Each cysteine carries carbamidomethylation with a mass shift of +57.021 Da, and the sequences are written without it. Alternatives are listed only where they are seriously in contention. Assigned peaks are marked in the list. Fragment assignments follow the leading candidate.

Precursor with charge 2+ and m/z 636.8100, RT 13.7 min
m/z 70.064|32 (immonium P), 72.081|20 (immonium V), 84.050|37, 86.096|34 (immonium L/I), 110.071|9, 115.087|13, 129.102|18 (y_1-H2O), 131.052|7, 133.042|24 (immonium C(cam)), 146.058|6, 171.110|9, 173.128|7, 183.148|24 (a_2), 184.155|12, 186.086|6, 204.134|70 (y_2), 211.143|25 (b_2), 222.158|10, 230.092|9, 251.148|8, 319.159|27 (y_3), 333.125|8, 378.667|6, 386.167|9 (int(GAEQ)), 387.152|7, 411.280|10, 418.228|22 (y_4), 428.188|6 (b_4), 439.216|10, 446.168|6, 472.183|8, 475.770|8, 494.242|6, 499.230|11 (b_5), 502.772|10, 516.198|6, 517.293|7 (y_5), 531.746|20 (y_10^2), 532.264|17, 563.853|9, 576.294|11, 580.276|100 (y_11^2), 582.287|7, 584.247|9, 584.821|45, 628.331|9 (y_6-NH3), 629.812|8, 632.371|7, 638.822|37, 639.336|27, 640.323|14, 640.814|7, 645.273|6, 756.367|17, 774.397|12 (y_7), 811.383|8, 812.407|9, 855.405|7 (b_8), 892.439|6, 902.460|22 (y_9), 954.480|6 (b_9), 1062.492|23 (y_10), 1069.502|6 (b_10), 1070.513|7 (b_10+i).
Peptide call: LPCGAEQVVDGK
Confidence: almost certain, 99%
Other candidates: none found
Mods: only the fixed ones
Elemental formula: C53H89N15O19S
Mass error: -9.8 ppm
Explained intensity: 54%
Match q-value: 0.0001
Source protein: WG repeat-containing protein (HU747_22585, A0ABR6VDZ6)
Species: Pseudomonas taiwanensis
Observed mass: 1271.605 Da
Order taken from the database: E6-Q7, G11-K12

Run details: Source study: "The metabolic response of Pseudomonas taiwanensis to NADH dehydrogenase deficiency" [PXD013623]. The material is from Pseudomonas taiwanensis. Conditions of this sample: strain: VLB120; material: cells. The protease used was trypsin. Acquired on 6550 iFunnel Q-TOF LC/MS.